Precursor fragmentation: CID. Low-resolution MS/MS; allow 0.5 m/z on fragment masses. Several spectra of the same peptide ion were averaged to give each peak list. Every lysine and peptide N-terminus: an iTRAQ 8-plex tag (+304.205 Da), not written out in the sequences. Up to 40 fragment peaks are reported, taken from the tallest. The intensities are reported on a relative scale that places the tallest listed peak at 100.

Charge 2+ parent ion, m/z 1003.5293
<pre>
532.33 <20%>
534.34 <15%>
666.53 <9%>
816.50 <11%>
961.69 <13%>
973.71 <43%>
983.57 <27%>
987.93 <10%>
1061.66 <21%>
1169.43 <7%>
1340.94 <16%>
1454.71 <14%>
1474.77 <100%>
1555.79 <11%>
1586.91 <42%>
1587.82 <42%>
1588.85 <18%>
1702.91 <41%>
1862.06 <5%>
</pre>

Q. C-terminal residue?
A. The residue is lysine (K).

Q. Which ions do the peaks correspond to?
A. 534.34 = y2-H2O | 666.53 = y3 | 816.50 = b4 | 1061.66 = y6 | 1454.71 = b9 | 1555.79 = b10 | 1586.91 = y10 | 1587.82 = y10 13C

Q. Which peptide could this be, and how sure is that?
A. DIPWETYMNTK
Confidence in the match: 0.99

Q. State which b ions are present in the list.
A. b4, b9 and b10.

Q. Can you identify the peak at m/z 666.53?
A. m/z 666.53 is labelled y3, which refers to the last 3 residues (NTK), charge 1+.

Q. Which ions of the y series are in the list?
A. y3, y6 and y10.